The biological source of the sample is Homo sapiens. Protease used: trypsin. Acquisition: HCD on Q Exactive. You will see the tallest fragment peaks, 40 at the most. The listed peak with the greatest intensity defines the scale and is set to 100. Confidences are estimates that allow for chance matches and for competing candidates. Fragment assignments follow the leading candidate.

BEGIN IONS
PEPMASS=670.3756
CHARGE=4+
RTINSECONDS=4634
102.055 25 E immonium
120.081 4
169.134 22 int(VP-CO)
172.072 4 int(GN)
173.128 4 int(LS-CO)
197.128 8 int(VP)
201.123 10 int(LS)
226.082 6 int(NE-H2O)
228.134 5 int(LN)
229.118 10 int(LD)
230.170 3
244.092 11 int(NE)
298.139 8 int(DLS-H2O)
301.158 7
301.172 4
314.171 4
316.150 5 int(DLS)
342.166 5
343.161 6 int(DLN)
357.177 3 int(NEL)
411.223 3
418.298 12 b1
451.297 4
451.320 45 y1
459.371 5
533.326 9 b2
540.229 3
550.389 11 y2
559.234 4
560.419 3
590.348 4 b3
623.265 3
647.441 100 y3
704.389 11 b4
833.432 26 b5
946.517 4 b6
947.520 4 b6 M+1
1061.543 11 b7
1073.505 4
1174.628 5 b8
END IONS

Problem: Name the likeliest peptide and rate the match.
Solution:
- [TMTpro]-LDGNELDLSLSDLNEVPVK[TMTpro], probability 99%

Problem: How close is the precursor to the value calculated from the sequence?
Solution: Computed m/z 670.3741, giving +2.3 ppm error.

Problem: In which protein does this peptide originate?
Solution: Leucine-rich repeat-containing protein 59 (LRRC59, Q96AG4), residues 15 to 33.